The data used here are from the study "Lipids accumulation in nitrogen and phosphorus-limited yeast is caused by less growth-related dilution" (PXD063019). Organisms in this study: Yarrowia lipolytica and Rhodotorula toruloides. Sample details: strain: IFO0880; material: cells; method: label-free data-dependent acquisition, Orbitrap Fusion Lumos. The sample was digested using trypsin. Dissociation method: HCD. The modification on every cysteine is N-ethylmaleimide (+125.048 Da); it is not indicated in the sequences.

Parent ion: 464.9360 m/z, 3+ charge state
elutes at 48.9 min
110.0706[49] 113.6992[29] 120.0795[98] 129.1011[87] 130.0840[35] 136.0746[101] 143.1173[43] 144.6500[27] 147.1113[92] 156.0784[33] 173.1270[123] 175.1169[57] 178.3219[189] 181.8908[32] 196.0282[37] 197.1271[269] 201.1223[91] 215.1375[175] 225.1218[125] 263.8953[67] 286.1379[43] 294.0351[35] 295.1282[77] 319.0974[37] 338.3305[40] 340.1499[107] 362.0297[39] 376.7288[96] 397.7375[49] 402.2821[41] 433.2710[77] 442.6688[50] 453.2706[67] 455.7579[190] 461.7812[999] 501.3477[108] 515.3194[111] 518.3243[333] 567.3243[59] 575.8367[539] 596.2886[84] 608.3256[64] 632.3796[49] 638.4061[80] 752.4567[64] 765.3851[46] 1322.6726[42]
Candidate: ELDLGLNHVVRK
ID confidence: 99%
Theoretical neutral mass: 1391.7885 Da; Intensity explained: 61%; Cleavages seen: 10 of 11; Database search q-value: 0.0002; Observed mass: 1391.786 Da; Cleavage: one end was not made by the enzyme
Identified fragments: 110.0706 [Imm-H]; 129.1011 [y1-H2O]; 130.0840 [y1-NH3]; 147.1113 [y1]; 215.1375 [a2]; 225.1218 [b2-H2O]; 286.1379 [internal DLG]; 340.1499 [b3-H2O]; 376.7288 [y6^2]; 402.2821 [y3]; 433.2710 [y7^2]; 453.2706 [y8-NH3^2]; 461.7812 [y8^2]; 501.3477 [y4]; 518.3243 [y9^2]; 567.3243 [y10-NH3^2]; 575.8367 [y10^2]; 632.3796 [y11^2]; 638.4061 [y5]; 752.4567 [y6]